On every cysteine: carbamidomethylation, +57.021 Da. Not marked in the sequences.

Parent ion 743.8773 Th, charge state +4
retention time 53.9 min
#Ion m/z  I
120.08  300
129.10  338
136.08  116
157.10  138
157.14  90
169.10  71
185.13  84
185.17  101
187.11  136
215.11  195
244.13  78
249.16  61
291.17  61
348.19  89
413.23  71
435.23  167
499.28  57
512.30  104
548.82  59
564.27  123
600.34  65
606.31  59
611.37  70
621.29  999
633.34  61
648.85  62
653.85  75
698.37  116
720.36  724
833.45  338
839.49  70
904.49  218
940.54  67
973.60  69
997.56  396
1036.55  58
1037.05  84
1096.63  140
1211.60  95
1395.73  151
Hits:
* VDFTSQNHGFAVDEESLVGTDLVVTHR (prob. 0.90)
Elemental formula: C129H198N36O45
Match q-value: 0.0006
Observed mass: 2971.480 Da
Residues whose order the peaks leave open: V1-D2, F3-L17, D21-L22, T25-R27
Peak labels:
y3 +THR: 413.23
y4 +V: 512.30
y5 +V: 611.37
y7 +DL: 839.49
y8 +T: 940.54
y9 +G: 997.56
y9^2: 499.28
y10 +V: 1096.63
y10^2: 548.82
b2 +VD: 215.11
a2: 187.11
imm(F): 120.08

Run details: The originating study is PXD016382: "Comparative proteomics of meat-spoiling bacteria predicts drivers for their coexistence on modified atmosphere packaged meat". Proteolysis was carried out with trypsin. Measured on Q Exactive HF-X (HCD).